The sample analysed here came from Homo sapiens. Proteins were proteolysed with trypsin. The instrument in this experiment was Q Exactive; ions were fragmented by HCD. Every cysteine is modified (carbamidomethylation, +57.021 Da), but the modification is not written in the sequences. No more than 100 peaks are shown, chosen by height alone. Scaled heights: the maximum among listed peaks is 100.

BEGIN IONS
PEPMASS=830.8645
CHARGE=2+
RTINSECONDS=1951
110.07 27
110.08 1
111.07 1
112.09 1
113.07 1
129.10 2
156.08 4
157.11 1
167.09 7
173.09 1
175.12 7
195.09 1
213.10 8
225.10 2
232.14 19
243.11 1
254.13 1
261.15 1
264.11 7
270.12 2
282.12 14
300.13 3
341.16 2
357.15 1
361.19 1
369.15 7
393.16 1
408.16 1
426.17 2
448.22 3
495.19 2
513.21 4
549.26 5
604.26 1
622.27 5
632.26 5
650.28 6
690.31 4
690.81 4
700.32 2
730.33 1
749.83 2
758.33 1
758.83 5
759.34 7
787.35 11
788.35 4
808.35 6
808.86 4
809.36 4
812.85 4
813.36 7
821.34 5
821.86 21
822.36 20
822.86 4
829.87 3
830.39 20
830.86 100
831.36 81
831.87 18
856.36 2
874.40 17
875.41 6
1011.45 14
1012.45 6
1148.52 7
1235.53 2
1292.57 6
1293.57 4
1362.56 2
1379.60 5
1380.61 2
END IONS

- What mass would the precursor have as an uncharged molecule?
  The neutral mass is 1659.714 Da, from (m/z − 1.00728) × 2.

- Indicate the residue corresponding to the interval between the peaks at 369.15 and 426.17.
  The spacing comes out at 57.02. That corresponds to glycine (G), residue mass 57.02.

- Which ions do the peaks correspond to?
  110.07 [imm(H)] | 111.07 [imm(H) M+1] | 112.09 [imm(R-NH3)] | 157.11 [y1-H2O] | 167.09 [internal-GH-CO] | 175.12 [y1] | 195.09 [internal-GH] | 225.10 [internal-HS] | 232.14 [y2] | 254.13 [a3] | 264.11 [b3-H2O] | 282.12 [b3] | 341.16 [a4] | 361.19 [y3] | 369.15 [b4] | 408.16 [b5-H2O] | 426.17 [b5] | 448.22 [y4] | 495.19 [b6-H2O] | 513.21 [b6] | 549.26 [y5] | 632.26 [b7-H2O] | 690.31 [y13(2+)] | 690.81 [y13(2+) M+1] | 749.83 [y14-H2O(2+)] | 758.83 [y14(2+)] | 759.34 [y14(2+) M+1] | 787.35 [y15(2+)] | 821.86 [p-H2O(2+)] | 822.36 [p-H2O(2+) M+1] | 822.86 [p-H2O(2+) M+2] | 830.86 [p(2+)] | 831.36 [p(2+) M+1] | 831.87 [p(2+) M+2] | 874.40 [y8] | 875.41 [y8 M+1] | 1011.45 [y9] | 1012.45 [y9 M+1] | 1148.52 [y10] | 1292.57 [y12] | 1293.57 [y12 M+1] | 1379.60 [y13] | 1380.61 [y13 M+1]

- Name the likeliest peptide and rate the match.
  SGHSGSHHSHTTSQ[Deamidated]GR (high, 99%)

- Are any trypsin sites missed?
  No.

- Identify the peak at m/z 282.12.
  Peak m/z 282.12 -> b3: the first 3 residues (SGH), charge 1+.

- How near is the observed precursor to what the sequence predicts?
  With a calculated m/z of 830.8622, the error comes to +2.8 ppm.